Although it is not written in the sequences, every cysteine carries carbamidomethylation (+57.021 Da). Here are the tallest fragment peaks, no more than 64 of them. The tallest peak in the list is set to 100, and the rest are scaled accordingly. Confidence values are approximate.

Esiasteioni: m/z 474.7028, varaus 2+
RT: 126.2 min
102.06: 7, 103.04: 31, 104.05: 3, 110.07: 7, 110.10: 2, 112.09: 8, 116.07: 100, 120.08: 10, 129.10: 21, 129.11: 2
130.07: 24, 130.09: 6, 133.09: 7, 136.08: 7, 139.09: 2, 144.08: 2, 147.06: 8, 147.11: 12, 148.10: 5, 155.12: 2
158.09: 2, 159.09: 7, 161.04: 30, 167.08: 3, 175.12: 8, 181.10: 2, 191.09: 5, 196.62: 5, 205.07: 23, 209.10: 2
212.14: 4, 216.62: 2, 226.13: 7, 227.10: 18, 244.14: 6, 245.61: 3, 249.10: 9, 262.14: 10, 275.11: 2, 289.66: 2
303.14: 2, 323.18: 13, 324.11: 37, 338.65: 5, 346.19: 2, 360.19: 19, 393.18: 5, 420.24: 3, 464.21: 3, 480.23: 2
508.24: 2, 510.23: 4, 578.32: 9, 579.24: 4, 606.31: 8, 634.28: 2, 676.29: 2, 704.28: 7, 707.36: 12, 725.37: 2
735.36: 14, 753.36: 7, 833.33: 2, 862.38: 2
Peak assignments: y1 (116.07); b2 (324.11); b5 (704.28); b6 (833.33); y2-H2O (227.10); y4-H2O (510.23); b2-H3PO4 (226.13); b3-H3PO4 (323.18); b4-H3PO4 (420.24); b5-H3PO4 (606.31); b6-H3PO4 (735.36); a1 (129.11); Imm-E (102.06); Imm-R-NH3 (112.09); Imm-W (159.09)
Best hit: RS(+79.97)PPWEP (confidence 0.99)
Modified residues: phosphorylation on S2
Error: +0.9 ppm
Intensity explained: 40%
Bond coverage: 3 of 6
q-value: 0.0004
Protein's organism: Homo sapiens
Neutral mass: 947.391 Da
Residues the ladder does not order: R1-S2, P3-W5

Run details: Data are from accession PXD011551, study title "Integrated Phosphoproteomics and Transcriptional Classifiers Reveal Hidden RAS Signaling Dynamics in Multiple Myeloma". Taxon: Homo sapiens. Experimental condition: health: multiple myeloma; strain: AMO-1; extract: phosphopeptide enrichment (Fe3+-IMAC). Proteolysis was carried out with trypsin. Precursors were fragmented using HCD; instrument: Q Exactive Plus.